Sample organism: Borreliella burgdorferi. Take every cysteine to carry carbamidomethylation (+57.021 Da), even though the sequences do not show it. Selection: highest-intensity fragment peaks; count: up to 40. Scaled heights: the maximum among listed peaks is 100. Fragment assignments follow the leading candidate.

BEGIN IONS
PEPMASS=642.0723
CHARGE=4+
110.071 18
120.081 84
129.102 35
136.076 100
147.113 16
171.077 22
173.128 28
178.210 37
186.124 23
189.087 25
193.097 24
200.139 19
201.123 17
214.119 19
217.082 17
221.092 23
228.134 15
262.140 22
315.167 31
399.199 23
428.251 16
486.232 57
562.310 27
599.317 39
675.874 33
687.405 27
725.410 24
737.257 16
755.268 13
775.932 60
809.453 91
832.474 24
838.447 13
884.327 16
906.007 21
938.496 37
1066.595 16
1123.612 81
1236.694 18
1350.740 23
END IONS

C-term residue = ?
The residue is lysine (K).

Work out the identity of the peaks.
ion	m/z
y1	147.113
y2	262.140
y3	399.199
y4	486.232
y5	599.317
y7	809.453
y8	938.496
y9	1066.595
y10	1123.612
y10++	562.310
y11	1236.694
y12	1350.740
y12++	675.874
y13++	725.410
y14++	775.932
y15++	832.474
y16++	906.007
b2	217.082
b7	755.268
y1-H2O	129.102
b7-H2O	737.257
b8-H2O	884.327
a2	189.087
int TV-CO	173.128
int GK	186.124
int YG-CO	193.097
int NI-CO	200.139
int TV	201.123
int VN	214.119
int YG	221.092
int NI	228.134
int TVN	315.167
int LTVN	428.251
imm. H	110.071
imm. F	120.081
imm. Y	136.076

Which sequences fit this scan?
N[Deamidated]TYGTGCFLTVNIGKEPIISHDK, 99%

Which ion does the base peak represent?
m/z 136.076 is due to imm. Y, that is, the immonium ion of tyrosine.